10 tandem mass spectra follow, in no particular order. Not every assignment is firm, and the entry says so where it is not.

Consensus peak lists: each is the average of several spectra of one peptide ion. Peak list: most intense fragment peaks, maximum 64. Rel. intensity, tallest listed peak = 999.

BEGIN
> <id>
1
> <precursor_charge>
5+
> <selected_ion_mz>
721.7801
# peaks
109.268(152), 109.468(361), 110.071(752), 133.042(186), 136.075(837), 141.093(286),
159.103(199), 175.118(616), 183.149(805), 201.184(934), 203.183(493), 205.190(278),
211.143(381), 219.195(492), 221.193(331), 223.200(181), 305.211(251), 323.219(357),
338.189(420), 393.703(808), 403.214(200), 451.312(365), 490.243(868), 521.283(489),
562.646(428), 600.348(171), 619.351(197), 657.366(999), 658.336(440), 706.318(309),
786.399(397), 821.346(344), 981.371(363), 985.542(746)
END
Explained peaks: 175.118 = y1 +R, 403.214 = y3 +PM, 490.243 = y4 +S, 706.318 = y6 +TD, 821.346 = y7 +D, 981.371 = y8 +C[Carbamidomethyl], 521.283 = b2 +[iTRAQ8plex]-TD, 658.336 = b3 +H, 786.399 = b4 +Q, 393.703 = b4^2+, 562.646 = b10^3+, 600.348 = b11^3+ +L, 619.351 = b12^3+ +G, 985.542 = b13^2+ +N, 657.366 = b13^3+, 183.149 = internal PI-CO, 211.143 = internal PI, 110.071 = H immonium, 133.042 = C(cam) immonium, 305.211 = tag ion
Call: [iTRAQ8plex]-TDHQPIK[iTRAQ8plex]EGALGNIPIIAFC[Carbamidomethyl]DTDSPMR
Conf.: 99%

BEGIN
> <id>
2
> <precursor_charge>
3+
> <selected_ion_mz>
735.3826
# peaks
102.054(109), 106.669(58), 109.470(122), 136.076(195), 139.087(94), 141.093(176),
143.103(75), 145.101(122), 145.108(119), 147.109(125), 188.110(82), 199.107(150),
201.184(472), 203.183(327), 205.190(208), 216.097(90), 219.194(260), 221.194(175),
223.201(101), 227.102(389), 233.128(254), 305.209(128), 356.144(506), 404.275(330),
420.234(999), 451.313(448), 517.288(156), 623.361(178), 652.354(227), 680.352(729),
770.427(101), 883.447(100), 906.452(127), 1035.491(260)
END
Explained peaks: 451.313 = y1 +K[iTRAQ8plex], 623.361 = y3 +GD, 770.427 = y4 +F, 420.234 = b1 +[iTRAQ8plex]-D, 517.288 = b2 +P, 680.352 = b3 +Y, 906.452 = b5 +PE, 1035.491 = b6 +E, 652.354 = a3, 199.107 = internal PE-CO, 216.097 = internal SQ, 227.102 = internal PE, 356.144 = internal PEE, 102.054 = E immonium, 136.076 = Y immonium, 305.209 = tag ion
Call: [iTRAQ8plex]-DPYPEEIASQFGDK[iTRAQ8plex]
Conf.: 99%

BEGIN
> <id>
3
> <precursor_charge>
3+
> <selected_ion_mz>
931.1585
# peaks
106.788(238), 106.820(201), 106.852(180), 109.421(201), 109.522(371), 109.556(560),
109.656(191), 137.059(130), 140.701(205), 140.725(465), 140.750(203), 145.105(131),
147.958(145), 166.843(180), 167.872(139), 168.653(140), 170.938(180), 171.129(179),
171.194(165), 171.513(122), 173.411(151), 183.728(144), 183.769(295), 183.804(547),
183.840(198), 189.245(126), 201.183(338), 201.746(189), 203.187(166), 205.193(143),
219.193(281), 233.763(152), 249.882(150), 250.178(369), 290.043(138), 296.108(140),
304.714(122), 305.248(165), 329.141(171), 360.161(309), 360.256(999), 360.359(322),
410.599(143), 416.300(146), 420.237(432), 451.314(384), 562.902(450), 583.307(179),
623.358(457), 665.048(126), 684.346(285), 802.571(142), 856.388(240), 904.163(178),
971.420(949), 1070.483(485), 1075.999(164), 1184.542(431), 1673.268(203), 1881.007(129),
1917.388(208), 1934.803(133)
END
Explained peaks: 451.314 = y1 +K[iTRAQ8plex], 623.358 = y3 +GD, 420.237 = b1 +[iTRAQ8plex]-D, 583.307 = b2 +Y, 684.346 = b3 +T, 856.388 = b5 +GD, 971.420 = b6 +D, 1070.483 = b7 +V, 1184.542 = b8 +N, 329.141 = internal DVN
Call: [iTRAQ8plex]-DYTGDDVNVDNLFAVILGDK[iTRAQ8plex]
Conf.: 90%

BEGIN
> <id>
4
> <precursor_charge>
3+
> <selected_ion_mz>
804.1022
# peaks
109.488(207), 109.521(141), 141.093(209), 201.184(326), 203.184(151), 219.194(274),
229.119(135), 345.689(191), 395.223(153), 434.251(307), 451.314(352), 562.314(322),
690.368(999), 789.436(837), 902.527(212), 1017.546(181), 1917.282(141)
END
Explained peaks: 451.314 = y1 +K[iTRAQ8plex], 434.251 = b1 +[iTRAQ8plex]-E, 562.314 = b2 +Q, 690.368 = b3 +Q, 789.436 = b4 +V, 902.527 = b5 +I, 1017.546 = b6 +D, 229.119 = internal ID
Call: [iTRAQ8plex]-EQQVIDQLAADSEDLK[iTRAQ8plex]
Conf.: 90%

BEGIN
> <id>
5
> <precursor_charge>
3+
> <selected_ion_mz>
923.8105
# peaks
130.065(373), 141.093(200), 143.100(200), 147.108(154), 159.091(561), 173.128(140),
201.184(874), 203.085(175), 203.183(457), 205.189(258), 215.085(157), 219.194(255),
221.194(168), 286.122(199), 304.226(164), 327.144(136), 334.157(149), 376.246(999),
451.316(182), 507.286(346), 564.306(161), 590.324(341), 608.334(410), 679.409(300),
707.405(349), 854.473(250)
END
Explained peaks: 451.316 = y1 +K[iTRAQ8plex], 679.409 = y3 +PM, 376.246 = b1 +[iTRAQ8plex]-A, 507.286 = b2 +M, 608.334 = b3 +T, 707.405 = b4 +V, 854.473 = b5 +F, 590.324 = b3-H2O, 203.085 = internal AM, 334.157 = internal FW, 159.091 = W immonium
Call: [iTRAQ8plex]-AMTVFWSAMAQSMTSRPMK[iTRAQ8plex]
Conf.: 90%

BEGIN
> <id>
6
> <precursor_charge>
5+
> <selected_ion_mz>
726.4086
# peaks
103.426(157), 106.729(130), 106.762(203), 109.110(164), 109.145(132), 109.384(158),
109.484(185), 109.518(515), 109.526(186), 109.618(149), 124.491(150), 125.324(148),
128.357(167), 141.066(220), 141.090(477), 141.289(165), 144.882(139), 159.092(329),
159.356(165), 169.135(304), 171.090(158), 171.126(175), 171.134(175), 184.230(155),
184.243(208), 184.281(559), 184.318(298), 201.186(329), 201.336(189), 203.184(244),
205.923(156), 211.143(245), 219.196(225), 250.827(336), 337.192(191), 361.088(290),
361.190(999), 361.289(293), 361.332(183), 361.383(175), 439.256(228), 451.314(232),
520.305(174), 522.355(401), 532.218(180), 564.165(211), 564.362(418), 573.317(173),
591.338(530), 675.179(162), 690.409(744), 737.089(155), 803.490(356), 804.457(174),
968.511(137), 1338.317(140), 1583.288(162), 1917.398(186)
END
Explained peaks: 451.314 = y1 +K[iTRAQ8plex], 522.355 = y2 +A, 520.305 = b2 +[iTRAQ8plex]-QS, 591.338 = b3 +A, 690.409 = b4 +V, 803.490 = b5 +I, 439.256 = internal PLLD, 159.092 = W immonium
Call: [iTRAQ8plex]-QSAVIPLLDLAQQQNGGWLPVSAMNAVAK[iTRAQ8plex]
Conf.: 60%

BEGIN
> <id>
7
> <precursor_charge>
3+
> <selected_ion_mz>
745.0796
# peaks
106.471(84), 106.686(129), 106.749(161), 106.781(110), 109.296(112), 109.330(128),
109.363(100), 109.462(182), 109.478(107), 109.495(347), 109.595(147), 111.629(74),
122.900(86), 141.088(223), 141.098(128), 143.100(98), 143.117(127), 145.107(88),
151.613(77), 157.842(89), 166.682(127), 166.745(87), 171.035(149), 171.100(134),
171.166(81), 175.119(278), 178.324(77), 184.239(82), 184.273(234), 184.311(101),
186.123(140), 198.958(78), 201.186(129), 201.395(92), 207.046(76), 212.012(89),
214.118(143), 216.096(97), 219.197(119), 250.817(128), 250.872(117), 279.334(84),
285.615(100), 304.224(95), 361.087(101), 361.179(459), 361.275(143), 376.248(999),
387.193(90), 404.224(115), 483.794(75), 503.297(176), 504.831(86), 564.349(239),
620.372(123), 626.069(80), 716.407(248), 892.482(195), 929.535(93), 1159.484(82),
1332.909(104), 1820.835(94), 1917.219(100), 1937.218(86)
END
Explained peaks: 175.119 = y1 +R, 404.224 = y3 +TQ, 503.297 = y4 +V, 716.407 = y6 +NV, 376.248 = b1 +[iTRAQ8plex]-A, 620.372 = b3 +PF, 892.482 = b6 +TNG, 387.193 = y3-NH3
Call: [iTRAQ8plex]-APFTNGLGLENVNVVTQR
Conf.: 90%

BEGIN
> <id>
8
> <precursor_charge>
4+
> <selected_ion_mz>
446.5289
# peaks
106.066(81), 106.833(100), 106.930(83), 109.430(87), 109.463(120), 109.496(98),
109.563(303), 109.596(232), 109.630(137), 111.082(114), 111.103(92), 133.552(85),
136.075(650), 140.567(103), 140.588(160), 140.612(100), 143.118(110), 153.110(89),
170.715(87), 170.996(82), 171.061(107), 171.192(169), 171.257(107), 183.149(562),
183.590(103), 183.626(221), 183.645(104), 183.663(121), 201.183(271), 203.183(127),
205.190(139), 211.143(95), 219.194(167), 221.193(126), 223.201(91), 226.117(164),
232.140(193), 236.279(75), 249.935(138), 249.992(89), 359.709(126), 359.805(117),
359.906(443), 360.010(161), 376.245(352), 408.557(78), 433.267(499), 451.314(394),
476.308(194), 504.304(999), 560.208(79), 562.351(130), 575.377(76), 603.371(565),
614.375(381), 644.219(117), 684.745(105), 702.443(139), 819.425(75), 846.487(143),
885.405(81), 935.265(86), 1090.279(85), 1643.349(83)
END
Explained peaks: 451.314 = y1 +K[iTRAQ8plex], 614.375 = y2 +Y, 376.245 = b1 +[iTRAQ8plex]-A, 433.267 = b2 +G, 504.304 = b3 +A, 603.371 = b4 +V, 702.443 = b5 +V, 846.487 = b7 +SG, 476.308 = a3, 575.377 = a4, 136.075 = Y immonium
Call: [iTRAQ8plex]-AGAVVSGIPLYK[iTRAQ8plex]
Conf.: 99%

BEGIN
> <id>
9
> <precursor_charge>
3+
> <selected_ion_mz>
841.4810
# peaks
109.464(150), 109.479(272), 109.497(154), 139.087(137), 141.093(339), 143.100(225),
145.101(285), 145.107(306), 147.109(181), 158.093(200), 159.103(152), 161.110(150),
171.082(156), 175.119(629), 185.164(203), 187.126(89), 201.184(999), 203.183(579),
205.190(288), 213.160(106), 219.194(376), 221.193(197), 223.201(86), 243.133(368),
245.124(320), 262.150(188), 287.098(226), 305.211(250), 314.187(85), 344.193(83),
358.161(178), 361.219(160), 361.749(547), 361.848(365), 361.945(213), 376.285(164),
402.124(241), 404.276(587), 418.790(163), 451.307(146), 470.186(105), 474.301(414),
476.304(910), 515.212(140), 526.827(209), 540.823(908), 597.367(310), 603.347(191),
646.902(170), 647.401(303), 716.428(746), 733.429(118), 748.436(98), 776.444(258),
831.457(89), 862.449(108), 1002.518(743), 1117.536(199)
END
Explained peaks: 175.119 = y1 +R, 262.150 = y2 +S, 361.219 = y3 +V, 474.301 = y4 +L, 603.347 = y5 +E, 716.428 = y6 +I, 831.457 = y7 +D, 1002.518 = y9 +GN, 1117.536 = y10 +D, 404.276 = b1 +[iTRAQ8plex]-V, 418.790 = b2^2+ +K[iTRAQ8plex], 476.304 = b3^2+ +D, 540.823 = b4^2+ +E, 597.367 = b5^2+ +I, 646.902 = b6^2+ +V, 158.093 = y1-NH3, 245.124 = y2-NH3, 344.193 = y3-NH3, 376.285 = a1, 185.164 = internal IV-CO, 213.160 = internal IV, 243.133 = internal EI, 287.098 = internal DGN, 358.161 = internal DEI, 402.124 = internal DGND, 305.211 = tag ion
Call: [iTRAQ8plex]-VK[iTRAQ8plex]DEIVLDGNDIELVSR
Conf.: 99%

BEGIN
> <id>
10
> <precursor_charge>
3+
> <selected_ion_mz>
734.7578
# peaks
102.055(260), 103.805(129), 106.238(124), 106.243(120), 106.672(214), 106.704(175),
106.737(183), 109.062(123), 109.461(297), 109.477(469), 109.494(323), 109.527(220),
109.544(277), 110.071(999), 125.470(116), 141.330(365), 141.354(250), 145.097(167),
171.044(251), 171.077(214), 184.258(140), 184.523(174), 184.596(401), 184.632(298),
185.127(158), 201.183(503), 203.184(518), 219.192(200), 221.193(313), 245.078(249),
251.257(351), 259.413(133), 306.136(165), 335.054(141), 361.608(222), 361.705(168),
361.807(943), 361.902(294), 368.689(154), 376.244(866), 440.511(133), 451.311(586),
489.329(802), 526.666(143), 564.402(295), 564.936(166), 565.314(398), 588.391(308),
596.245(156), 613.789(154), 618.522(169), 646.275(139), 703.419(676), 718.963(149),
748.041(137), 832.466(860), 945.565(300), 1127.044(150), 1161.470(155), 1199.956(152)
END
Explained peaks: 451.311 = y1 +K[iTRAQ8plex], 564.402 = y2 +L, 376.244 = b1 +[iTRAQ8plex]-A, 489.329 = b2 +L, 588.391 = b3 +V, 703.419 = b4 +D, 832.466 = b5 +E, 945.565 = b6 +L, 102.055 = E immonium, 110.071 = H immonium
Call: [iTRAQ8plex]-ALVDELEALENHLK[iTRAQ8plex]
Conf.: 99%

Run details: This sample is of Arabidopsis thaliana origin. MS2 fragmentation method: HCD.